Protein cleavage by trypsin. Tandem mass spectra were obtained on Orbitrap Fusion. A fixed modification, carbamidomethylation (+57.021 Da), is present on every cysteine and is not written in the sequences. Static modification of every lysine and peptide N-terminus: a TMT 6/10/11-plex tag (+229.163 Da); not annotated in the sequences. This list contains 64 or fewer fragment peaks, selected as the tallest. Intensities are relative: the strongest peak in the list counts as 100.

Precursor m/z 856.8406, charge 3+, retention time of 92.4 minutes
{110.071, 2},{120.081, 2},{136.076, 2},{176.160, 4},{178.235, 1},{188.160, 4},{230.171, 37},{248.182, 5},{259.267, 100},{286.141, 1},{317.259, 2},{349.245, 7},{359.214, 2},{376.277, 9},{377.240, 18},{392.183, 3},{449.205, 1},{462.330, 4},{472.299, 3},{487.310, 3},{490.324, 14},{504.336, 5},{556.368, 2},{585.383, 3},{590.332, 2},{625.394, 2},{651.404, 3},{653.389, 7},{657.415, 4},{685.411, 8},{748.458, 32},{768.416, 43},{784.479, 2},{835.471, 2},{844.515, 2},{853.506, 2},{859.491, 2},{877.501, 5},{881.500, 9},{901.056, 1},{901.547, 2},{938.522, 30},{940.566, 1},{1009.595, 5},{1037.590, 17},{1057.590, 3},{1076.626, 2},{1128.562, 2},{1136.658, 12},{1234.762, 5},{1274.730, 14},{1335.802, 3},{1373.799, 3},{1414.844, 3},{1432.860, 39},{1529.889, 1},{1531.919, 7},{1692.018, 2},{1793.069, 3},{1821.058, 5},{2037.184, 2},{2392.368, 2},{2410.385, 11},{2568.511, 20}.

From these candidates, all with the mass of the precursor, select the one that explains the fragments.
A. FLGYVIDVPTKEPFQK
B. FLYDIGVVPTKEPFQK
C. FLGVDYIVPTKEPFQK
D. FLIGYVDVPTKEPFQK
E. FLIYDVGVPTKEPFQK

FLYDIGVVPTKEPFQK, listed as B. Tally of matched b and y ions: 15 for A, 21 for B, 15 for C, 15 for D and 17 for E.

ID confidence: 0.99
Ions assigned:
- F immonium, 120.08
- Y immonium, 136.08
- intact tag, 230.17
- int(DIG), 286.14
- a1, 349.25
- y1, 376.28
- b1, 377.24
- int(LYD), 392.18
- int(YDIG), 449.21
- a2, 462.33
- y2-17, 487.31
- b2, 490.32
- y2, 504.34
- int(PTK), 556.37
- a3, 625.39
- y3, 651.40
- b3, 653.39
- int(PTKE), 685.41
- y4, 748.46
- b4, 768.42
- y11^2, 844.52
- a5, 853.51
- y5-18, 859.49
- y5, 877.50
- b5, 881.50
- y12^2, 901.06
- b6, 938.52
- a7, 1009.60
- b7, 1037.59
- b8, 1136.66
- y6, 1234.76
- y7, 1335.80
- y8-18, 1414.84
- y8, 1432.86
- y9, 1531.92
- b11, 1692.02
- a12, 1793.07
- b12, 1821.06
- parent, 2568.51